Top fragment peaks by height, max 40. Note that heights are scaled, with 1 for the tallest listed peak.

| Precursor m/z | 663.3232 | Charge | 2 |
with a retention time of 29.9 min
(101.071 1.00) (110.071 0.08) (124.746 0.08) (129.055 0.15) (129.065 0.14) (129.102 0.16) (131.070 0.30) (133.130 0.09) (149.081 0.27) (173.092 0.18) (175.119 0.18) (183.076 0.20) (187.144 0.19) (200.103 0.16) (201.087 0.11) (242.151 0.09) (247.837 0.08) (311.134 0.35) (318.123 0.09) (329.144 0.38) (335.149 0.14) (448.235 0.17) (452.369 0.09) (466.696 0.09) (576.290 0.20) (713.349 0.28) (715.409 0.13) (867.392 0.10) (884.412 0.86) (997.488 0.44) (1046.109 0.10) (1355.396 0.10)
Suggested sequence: EAQLGNHQIC[+57.0215]R
Match confidence: 99%
PTMs: carbamidomethylation on C10
Precursor mass error: +0.9 ppm
Intensity explained: 72%
Bond coverage: 8 of 10
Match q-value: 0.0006
From protein: Tetratricopeptide repeat protein 17 (TTC17, Q96AE7)
Taxon: Homo sapiens
Precursor neutral mass: 1324.632 Da
Interpreted peaks: 101.071 (imm(Q)); 110.071 (imm(H)); 173.092 (a2); 175.119 (y1); 183.076 (b2-H2O); 200.103 (internal AQ); 201.087 (b2); 242.151 (internal QL); 311.134 (b3-H2O); 318.123 (y2-NH3); 329.144 (b3); 335.149 (y2); 448.235 (y3); 576.290 (y4); 713.349 (y5); 867.392 (y7-NH3); 884.412 (y7); 997.488 (y8)

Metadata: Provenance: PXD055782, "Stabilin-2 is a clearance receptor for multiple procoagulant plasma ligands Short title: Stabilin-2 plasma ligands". Taxon: Homo sapiens. Recorded for this sample: material: cultured cells incubated with human plasma; treatment: human plasma and biotin (TurboID proximity labeling); extract: streptavidin pull-down of biotinylated proteins. Proteins were digested with trypsin. MS instrument: Q Exactive | fragmentation: HCD.